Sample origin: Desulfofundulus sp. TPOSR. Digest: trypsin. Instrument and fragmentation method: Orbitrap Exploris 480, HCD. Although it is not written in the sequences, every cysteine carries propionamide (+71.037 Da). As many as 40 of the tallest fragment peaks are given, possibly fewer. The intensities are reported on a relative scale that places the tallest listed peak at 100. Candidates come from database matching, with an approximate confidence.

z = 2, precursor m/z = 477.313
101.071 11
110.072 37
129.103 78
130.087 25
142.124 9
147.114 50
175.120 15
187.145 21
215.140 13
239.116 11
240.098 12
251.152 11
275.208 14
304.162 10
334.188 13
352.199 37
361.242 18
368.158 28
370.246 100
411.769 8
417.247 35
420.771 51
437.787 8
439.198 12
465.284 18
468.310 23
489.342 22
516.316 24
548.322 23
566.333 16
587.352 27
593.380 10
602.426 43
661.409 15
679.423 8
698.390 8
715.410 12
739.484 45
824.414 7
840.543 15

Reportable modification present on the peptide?
None to report.

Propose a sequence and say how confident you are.
1. LTHLTIKK 99%

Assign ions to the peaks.
147.114 y1, 275.208 y2, 489.342 y4, 602.426 y5, 739.484 y6, 370.246 y6^2, 420.771 y7^2, 215.140 b2, 352.199 b3, 465.284 b4, 566.333 b5, 679.423 b6, 129.103 y1-H2O, 130.087 y1-NH3, 361.242 y6-H2O^2, 411.769 y7-H2O^2, 334.188 b3-H2O, 548.322 b5-H2O, 661.409 b6-H2O, 187.145 a2, 468.310 p-H2O^2, 239.116 int. TH, 251.152 int. HL, 110.072 immonium H

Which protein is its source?
Leucine--tRNA ligase (leuS, A0A6N7IVA9, Desulfofundulus thermobenzoicus), residues 670 to 677.

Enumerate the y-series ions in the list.
y1, y2, y4, y5, y6 and y7.

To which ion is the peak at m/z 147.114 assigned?
Peak m/z 147.114 -> y1: the last residue (K), charge 1+.